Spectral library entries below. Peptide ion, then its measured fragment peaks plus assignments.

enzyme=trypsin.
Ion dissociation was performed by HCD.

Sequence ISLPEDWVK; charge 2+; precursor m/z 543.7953
84.080 [4] immonium K-NH3
86.095 [51] immonium L/I
120.079 [9]
129.101 [6] y1-H2O
130.086 [4] y1-NH3
136.074 [10]
147.112 [5] y1
159.091 [4] immonium W
173.127 [16] a2
178.263 [4]
183.111 [7] b2-H2O
183.147 [4]
201.122 [22] b2
251.103 [5]
269.161 [9]
279.096 [6]
296.196 [14] b3-H2O
316.128 [9]
317.132 [12]
342.129 [12] internal-PED
387.194 [27] y6++
430.221 [5]
432.257 [6] y3
440.258 [7]
443.737 [8] y7++
500.216 [6]
528.209 [12] internal-PEDW
537.313 [9]
547.288 [7] y4
548.302 [8]
599.285 [6]
627.276 [9] internal-PEDWV
661.386 [6]
676.330 [6] y5
773.382 [100] y6
808.454 [6]
886.466 [20] y7
923.485 [4]
973.497 [27] y8
1003.543 [6]
Confidence: 0.99